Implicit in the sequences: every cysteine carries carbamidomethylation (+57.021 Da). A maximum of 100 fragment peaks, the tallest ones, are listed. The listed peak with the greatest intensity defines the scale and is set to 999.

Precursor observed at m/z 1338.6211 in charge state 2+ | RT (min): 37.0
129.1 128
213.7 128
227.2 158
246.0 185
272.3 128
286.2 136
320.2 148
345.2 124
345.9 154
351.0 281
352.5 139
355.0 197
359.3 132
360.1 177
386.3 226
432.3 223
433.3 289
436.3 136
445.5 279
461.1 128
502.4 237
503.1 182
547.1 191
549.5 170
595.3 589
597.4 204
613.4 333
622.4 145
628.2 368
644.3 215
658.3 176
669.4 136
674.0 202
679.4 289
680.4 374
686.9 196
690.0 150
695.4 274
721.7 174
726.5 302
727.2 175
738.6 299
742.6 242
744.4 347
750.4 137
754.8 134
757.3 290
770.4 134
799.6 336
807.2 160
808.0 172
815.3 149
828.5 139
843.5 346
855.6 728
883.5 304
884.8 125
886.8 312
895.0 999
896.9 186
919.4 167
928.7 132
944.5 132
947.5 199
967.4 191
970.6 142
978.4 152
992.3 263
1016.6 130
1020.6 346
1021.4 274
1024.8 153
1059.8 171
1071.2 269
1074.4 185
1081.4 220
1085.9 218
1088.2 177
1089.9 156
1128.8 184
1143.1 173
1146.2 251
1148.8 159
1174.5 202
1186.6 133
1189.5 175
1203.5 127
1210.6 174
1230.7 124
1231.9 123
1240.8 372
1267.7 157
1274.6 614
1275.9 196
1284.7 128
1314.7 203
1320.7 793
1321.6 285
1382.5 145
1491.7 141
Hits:
#1 IIMQTLDELGYDVADAADNGPDDPK, probability 90%
Calculated mass: 2675.2272 Da | Error: +0.2 ppm | Explained intensity: 6% | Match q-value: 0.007 | Order not shown by the fragments: M3-D7, L9-D12, A14-N19, G20-D22, D23-K25
Fragment matches: y1-18 129.1, b2 227.2, y3 359.3, y6 628.2, b7 815.3, b8 944.5, y13 1284.7, b13 1491.7

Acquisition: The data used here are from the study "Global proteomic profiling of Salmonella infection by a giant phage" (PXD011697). The sample analysed here came from Salmonella phage SPN3US. Sample details: material: cells; medium: M9CA medium with glucose. Digest: trypsin. Data were collected on Orbitrap Fusion Lumos. Fragment masses are of low resolution, good to about 0.5 m/z.